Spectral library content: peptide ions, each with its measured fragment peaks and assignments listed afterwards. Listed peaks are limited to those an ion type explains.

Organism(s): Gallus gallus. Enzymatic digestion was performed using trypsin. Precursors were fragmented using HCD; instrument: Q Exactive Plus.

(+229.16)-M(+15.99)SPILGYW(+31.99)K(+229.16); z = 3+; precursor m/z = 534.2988
136.0757[100%] = immonium Y
193.0972[49%] = internal GY-28
221.0921[8%] = internal GY
230.1701[42%] = whole tag
376.2754[80%] = y1
377.2056[17%] = b1
379.2060[7%] = y3^2+
400.2385[16%] = b2-64
436.2410[6%] = a2
446.2273[13%] = b2-18
464.2372[80%] = b2
577.3171[22%] = y2-17
594.3444[68%] = y2
610.3748[37%] = b4-64
646.3793[30%] = a4
674.3738[74%] = b4
723.4594[13%] = b5-64
757.4065[21%] = y3
780.4798[12%] = b6-64
787.4571[11%] = b5
814.4283[60%] = y4
844.4782[12%] = b6
927.5126[16%] = y5
Conf.: 90%

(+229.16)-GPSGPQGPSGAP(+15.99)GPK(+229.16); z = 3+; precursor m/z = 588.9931
143.0813[11%] = internal P(+15.99)G-28
155.0813[6%] = internal GP
171.0764[11%] = internal P(+15.99)G
224.1025[17%] = internal PSG-18
226.1180[7%] = internal PQ
230.1697[20%] = whole tag
237.1674[23%] = y2^2+
242.1139[13%] = internal PSG
287.1899[6%] = b1
322.2011[28%] = y4^2+
370.1711[4%] = internal SGPQ
376.2748[16%] = y1
471.2760[9%] = b3
473.3272[38%] = y2
510.2856[7%] = b4-18
528.2971[38%] = b4
530.3503[22%] = y3
643.3964[100%] = y4
714.4324[4%] = y5
725.4103[12%] = a6
753.4077[39%] = b6
771.4578[4%] = y6
793.4020[3%] = b7-17
810.4302[36%] = b7
1122.5632[8%] = b11
Conf.: 90%

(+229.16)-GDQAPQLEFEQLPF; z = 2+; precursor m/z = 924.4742
120.0804[32%] = immonium F
226.1175[28%] = internal PQ
240.0950[16%] = internal EQ-18
249.1221[15%] = internal EF-28
258.1055[19%] = internal EQ
263.1381[100%] = y2
277.1166[26%] = internal EF
339.1987[14%] = internal PQL
402.2187[27%] = b2
468.2414[22%] = internal PQLE
530.2726[29%] = b3
573.3168[17%] = a4
601.3139[96%] = b4
826.4199[59%] = b6
939.5003[47%] = b7
1068.5480[63%] = b8
Conf.: 99%

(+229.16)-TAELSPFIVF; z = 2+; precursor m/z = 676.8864
120.0805[11%] = immonium F
166.0856[11%] = y1
185.1645[6%] = internal IV-28
213.1591[4%] = internal IV
217.1329[25%] = internal PF-28
230.1697[11%] = whole tag
245.1278[28%] = internal PF
265.1538[17%] = y2
331.2156[4%] = b1
358.2110[7%] = internal PFI
374.2581[3%] = a2
402.2535[7%] = b2
503.3013[4%] = a3
531.2955[35%] = b3
616.3809[6%] = a4
644.3788[42%] = b4
703.4169[9%] = a5
713.4000[73%] = b5-18
731.4109[100%] = b5
810.4495[6%] = b6-18
828.4625[6%] = b6
947.5361[31%] = a7
975.5308[97%] = b7
1088.6165[9%] = b8
Conf.: 99%